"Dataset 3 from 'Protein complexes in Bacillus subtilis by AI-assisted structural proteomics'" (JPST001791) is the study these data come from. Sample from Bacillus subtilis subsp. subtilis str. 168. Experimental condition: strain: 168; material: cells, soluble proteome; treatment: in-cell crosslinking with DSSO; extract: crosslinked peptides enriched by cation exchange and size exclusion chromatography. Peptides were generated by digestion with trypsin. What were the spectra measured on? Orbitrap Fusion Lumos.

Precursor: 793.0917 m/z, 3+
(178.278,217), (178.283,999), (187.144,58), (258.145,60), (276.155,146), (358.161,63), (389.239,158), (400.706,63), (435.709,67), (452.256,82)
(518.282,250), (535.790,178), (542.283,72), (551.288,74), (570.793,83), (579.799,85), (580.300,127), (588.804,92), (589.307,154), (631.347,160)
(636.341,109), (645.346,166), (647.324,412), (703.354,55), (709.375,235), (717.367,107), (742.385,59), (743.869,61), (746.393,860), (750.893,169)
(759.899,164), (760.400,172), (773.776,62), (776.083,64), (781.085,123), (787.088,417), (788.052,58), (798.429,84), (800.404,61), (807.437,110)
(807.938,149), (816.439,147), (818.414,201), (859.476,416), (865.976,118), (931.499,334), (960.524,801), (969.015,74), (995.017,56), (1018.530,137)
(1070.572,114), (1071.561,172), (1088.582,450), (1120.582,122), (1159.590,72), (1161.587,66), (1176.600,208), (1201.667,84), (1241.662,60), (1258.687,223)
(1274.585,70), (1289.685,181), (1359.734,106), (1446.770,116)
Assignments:
276.155: y2 +EK
389.239: y3 +I
518.282: y4 +E
647.324: y5 +E
746.393: y6 +V
859.476: y7 +L
960.524: y8 +T
1088.582: y9 +Q
1201.667: y10 +L
1258.687: y11 +G
1359.734: y12 +T
1446.770: y13 +S
589.307: b5
717.367: b6 +Q
818.414: b7 +T
931.499: b8 +L
1018.530: b9 +S
1176.600: b11 +TG
588.804: b11^2+
1289.685: b12 +L
645.346: b12^2+
709.375: b13^2+ +Q
759.899: b14^2+ +T
816.439: b15^2+ +L
865.976: b16^2+ +V
995.017: b18^2+ +EE
258.145: y2-H2O
1070.572: y9-H2O
1071.561: y9-NH3
535.790: y9-H2O^2+
1241.662: y11-NH3
800.404: b7-H2O
400.706: b7-H2O^2+
551.288: b10-H2O^2+
579.799: b11-H2O^2+
636.341: b12-H2O^2+
750.893: b14-H2O^2+
807.437: b15-H2O^2+
787.088: parent-H2O^3+
358.161: internal VEE
760.400: b14^2+ iso1
807.938: b15-H2O^2+ iso1
Putative peptide: KQGQFQTLSTGLQTLVEEIEK [confident, 99%]
Modifications: none | Molecular formula: C104H173N27O36 | Bond coverage: 15 of 20 | From protein: Coproporphyrinogen III oxidase (cgoX, P32397) | Protein positions: 223-243